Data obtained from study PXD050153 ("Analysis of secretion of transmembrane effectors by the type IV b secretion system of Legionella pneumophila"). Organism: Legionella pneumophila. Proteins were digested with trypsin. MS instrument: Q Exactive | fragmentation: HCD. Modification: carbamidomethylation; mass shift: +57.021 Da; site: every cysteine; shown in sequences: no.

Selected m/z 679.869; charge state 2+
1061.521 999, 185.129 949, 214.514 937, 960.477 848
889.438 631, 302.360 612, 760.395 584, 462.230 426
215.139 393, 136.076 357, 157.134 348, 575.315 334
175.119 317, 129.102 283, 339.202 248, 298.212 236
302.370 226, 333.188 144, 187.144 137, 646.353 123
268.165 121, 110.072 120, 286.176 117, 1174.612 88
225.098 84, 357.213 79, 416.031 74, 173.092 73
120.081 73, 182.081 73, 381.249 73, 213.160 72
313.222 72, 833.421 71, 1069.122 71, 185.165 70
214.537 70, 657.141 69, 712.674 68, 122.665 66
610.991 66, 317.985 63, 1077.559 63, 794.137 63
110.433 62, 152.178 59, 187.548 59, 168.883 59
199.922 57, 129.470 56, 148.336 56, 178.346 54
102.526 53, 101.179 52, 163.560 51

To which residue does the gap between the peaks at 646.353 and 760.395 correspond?
The residue mass of asparagine (N) is 114.043, which matches the gap of 114.042.

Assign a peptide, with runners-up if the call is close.
LALTAENAIEASR
Probability correct: 99%

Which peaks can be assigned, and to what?
175.119 = y1+, 333.188 = y3+, 462.230 = y4+, 575.315 = y5+, 646.353 = y6+, 760.395 = y7+, 889.438 = y8+, 960.477 = y9+, 1061.521 = y10+, 1174.612 = y11+, 185.129 = b2+, 298.212 = b3+, 381.249 = b4-H2O+, 157.134 = a2+, 173.092 = int. TA, 187.144 = int. LT-CO, 215.139 = int. LT, 268.165 = int. ALT-H2O, 286.176 = int. ALT, 357.213 = int. ALTA

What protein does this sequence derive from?
KR domain-containing protein (C3928_11150, A0A2S6EWT2), residues 2349 to 2361 (not unique: other genes encoding it, 2).

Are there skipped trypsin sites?
Count: 0.